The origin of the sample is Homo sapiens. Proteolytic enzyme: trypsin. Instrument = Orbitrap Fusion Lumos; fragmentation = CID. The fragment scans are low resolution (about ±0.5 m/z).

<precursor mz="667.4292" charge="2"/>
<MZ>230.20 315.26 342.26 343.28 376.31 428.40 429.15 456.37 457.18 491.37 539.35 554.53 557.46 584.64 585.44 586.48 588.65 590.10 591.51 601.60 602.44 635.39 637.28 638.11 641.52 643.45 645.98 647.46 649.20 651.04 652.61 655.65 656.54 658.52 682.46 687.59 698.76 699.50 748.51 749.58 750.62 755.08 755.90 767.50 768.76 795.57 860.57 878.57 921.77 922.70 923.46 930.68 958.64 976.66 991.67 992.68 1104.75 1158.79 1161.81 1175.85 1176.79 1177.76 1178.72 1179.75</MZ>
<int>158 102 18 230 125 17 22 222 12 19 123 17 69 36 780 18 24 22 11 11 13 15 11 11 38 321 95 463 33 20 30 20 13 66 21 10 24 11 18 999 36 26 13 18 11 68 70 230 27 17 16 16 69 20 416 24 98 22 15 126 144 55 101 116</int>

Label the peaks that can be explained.
376.31 (y1); 539.35 (y2); 652.61 (y3); 749.58 (y4); 878.57 (y5); 991.67 (y6); 343.28 (b1); 456.37 (b2); 585.44 (b3); 682.46 (b4); 795.57 (b5); 958.64 (b6); 860.57 (y5-H2O); 315.26 (a1); 557.46 (a3); 658.52 (p-H2O++); 457.18 (b2 isotope); 586.48 (b3 isotope); 750.62 (y4 isotope); 992.68 (y6 isotope)

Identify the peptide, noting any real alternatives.
[+229.1629]-ILEPLYK[+229.1629]
How sure: near certain

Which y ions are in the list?
y1, y2, y3, y4, y5 and y6.

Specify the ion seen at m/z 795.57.
The ion observed at m/z 795.57 is b5. It represents the first 5 residues (ILEPL), charge 1+.